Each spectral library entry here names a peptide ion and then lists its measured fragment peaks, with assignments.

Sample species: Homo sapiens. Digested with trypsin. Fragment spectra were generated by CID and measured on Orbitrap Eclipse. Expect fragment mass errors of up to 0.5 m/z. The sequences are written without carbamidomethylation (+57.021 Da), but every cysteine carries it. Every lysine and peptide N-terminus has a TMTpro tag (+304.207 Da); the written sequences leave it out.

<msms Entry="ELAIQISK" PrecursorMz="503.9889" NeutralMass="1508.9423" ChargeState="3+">
<peak_mz>281.06 282.11 288.21 289.16 307.78 323.22 326.33 351.26 366.26 390.30 404.87 407.89 416.08 418.43 419.59 428.82 430.22 430.88 439.44 447.28 448.33 450.32 451.30 452.32 472.48 474.54 476.41 483.52 486.14 486.89 487.93 492.18 493.33 494.50 495.31 497.85 520.84 521.95 524.30 529.69 530.46 531.40 537.50 538.36 539.33 614.40 615.39 618.40 632.89 651.49 655.30 665.91 684.39 685.36 695.37 701.41 719.42 720.42 731.47 808.56 859.54 860.50 877.49 893.48</peak_mz>
<rel_int>6 7 64 8 4 13 8 8 18 10 17 4 5 4 9 6 21 5 8 25 22 4 55 9 6 6 4 4 14 100 5 28 4 7 4 8 26 5 6 8 51 6 3 55 9 11 4 12 8 18 5 4 4 15 8 6 96 23 9 6 13 4 7 9</rel_int>
<ion>"" "" "" "" "" "" "" "" "b4(2+)" "y4(2+)" "" "" "" "" "" "" "b5(2+)" "" "" "y5(2+)" "" "" "y1" "y1 13C" "" "" "" "" "" "b6(2+)" "" "" "" "" "" "" "" "" "" "" "b7(2+)" "" "" "y2" "y2 13C" "" "" "b3" "" "y3" "" "" "" "" "" "" "" "" "b4" "" "b5" "b5 13C" "" ""</ion>
</msms>
Match confidence: 99%